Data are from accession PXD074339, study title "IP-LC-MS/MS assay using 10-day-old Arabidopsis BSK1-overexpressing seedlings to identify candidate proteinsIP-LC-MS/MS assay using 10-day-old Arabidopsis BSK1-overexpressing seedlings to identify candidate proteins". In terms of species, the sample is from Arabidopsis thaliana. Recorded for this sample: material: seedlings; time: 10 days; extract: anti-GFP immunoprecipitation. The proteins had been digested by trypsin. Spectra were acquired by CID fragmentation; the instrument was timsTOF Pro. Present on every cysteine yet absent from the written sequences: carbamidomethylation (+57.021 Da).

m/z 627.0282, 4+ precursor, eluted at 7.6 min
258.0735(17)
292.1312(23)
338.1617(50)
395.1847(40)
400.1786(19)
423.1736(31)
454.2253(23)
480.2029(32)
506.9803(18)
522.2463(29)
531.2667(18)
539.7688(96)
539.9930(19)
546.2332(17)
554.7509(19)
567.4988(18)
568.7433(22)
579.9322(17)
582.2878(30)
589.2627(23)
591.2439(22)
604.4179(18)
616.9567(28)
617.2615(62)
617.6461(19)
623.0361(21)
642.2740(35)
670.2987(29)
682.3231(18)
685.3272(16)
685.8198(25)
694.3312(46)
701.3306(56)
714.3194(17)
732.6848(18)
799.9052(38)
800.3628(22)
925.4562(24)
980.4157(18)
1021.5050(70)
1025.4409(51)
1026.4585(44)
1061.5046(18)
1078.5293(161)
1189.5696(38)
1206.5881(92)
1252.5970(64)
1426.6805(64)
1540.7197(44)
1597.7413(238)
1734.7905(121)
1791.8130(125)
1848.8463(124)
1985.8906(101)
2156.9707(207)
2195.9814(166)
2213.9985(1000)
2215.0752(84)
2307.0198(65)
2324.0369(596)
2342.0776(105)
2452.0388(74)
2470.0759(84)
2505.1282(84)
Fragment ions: 531.27 (y(6)); 694.33 (y(7) +Y); 454.23 (y(9)++ +GR); 1021.51 (y(11) +GG); 1078.53 (y(12) +G); 539.77 (y(12)++); 1206.59 (y(13) +Q); 685.33 (y(14)++ +Y); 1426.68 (y(15) +G); 1540.72 (y(17) +GG); 1597.74 (y(18) +G); 1734.79 (y(19) +H); 1791.81 (y(20) +G); 1848.85 (y(21) +G); 616.96 (y(21)+++); 1985.89 (y(22) +H); 2156.97 (y(25) +GGG); 2214.00 (y(26) +G); 2342.08 (y(27) +Q); 292.13 (b(2) +YQ); 568.74 (b(14)++); 1061.50 (y(12)-NH3); 1189.57 (y(13)-NH3); 2505.13 (p)
Putative IDs:
1) YQGGGGHGGHGGGGYQGGGGRYQGGGGR	0.99
Modifications: none | Molecular formula: C102H145N41O35 | Monoisotopic mass: 2504.0827 Da | Error: +0.4 ppm | Bond coverage: 17 of 27 | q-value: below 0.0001 | Neutral mass: 2504.084 Da | Order not shown by the fragments: G20-R21, Q23-R28